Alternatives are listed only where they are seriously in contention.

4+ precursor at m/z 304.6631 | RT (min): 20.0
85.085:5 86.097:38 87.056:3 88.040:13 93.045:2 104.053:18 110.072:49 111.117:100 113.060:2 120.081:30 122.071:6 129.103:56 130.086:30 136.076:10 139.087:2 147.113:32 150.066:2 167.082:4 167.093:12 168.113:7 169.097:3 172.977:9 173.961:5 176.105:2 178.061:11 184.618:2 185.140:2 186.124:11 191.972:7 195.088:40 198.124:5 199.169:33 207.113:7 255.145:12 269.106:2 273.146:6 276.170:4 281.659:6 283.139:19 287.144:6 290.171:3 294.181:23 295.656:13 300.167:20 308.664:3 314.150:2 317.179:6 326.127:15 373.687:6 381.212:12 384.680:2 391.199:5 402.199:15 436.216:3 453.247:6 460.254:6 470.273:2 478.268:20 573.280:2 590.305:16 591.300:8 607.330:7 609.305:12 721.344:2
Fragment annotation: 147.11 = y1 +K; 294.18 = y2 +F; 381.21 = y3 +S; 478.27 = y4 +P; 609.31 = y5 +M; 373.69 = y6++ +H; 402.20 = y7++ +G; 186.12 = b2 +KG; 300.17 = b3 +N; 470.27 = b5 +IG; 607.33 = b6 +H; 129.10 = y1-H2O; 130.09 = y1-NH3; 276.17 = y2-H2O; 460.25 = y4-H2O; 591.30 = y5-H2O; 168.11 = b2-H2O; 169.10 = b2-NH3; 283.14 = b3-NH3; 198.12 = b4-H2O++; 453.25 = b5-NH3; 590.31 = b6-NH3; 295.66 = b6-NH3++; 721.34 = b7-NH3; 167.09 = int GH-CO; 195.09 = int GH; 269.11 = int HM; 326.13 = int GHM; 86.10 = imm(L/I); 87.06 = imm(N); 104.05 = imm(M); 110.07 = imm(H); 120.08 = imm(F)
Rank 1: KGNIGHMPSFK
P(correct): 99%
Modified residues: none
Elemental formula: C54H86N16O14S
Cleavages seen: 9 of 10
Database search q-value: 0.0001
Precursor neutral mass: 1214.623 Da
Order taken from the database: K1-G2

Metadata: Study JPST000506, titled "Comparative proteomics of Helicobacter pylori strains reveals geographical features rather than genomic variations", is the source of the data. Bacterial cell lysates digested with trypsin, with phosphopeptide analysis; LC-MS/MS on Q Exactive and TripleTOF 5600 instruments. The sample: organism: Helicobacter pylori. The digest was prepared with trypsin.